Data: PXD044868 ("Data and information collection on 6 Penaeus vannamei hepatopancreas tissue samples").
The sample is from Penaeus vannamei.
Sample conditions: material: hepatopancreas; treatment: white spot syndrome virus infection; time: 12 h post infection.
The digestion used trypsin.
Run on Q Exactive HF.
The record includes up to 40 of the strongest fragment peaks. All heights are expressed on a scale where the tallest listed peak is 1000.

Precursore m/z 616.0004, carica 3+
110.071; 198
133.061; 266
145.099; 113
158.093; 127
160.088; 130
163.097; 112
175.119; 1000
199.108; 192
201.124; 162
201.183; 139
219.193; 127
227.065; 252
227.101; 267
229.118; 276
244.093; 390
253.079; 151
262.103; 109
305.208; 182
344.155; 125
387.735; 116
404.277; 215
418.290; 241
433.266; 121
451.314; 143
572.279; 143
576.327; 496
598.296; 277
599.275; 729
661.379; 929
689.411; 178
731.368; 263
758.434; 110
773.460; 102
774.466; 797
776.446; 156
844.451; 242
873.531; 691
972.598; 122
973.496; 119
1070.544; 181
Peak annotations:
175.119  y1
731.368  y6
844.451  y7
973.496  y8
1070.544  y9
404.277  b1
576.327  b3
689.411  b4
776.446  b5
158.093  y1-NH3
758.434  b5-H2O
Best match: [+304.2054]-VGDLSPEIDEQALR 99%
Elemental formula: C72[13C]7H132N21[15N]O28
Theoretical neutral mass: 1844.9787 Da
Precursor error: +0.4 ppm
Share of listed intensity explained: 29%
Protein: TIA-1-like protein (C7M84_017526, A0A423SJX0)
Location: 103-116
Species: Penaeus vannamei
Precursor neutral mass: 1844.979 Da
Peptide ends: one end was not made by the enzyme
Order not fixed by the main ion series: G2-D3, D9-L13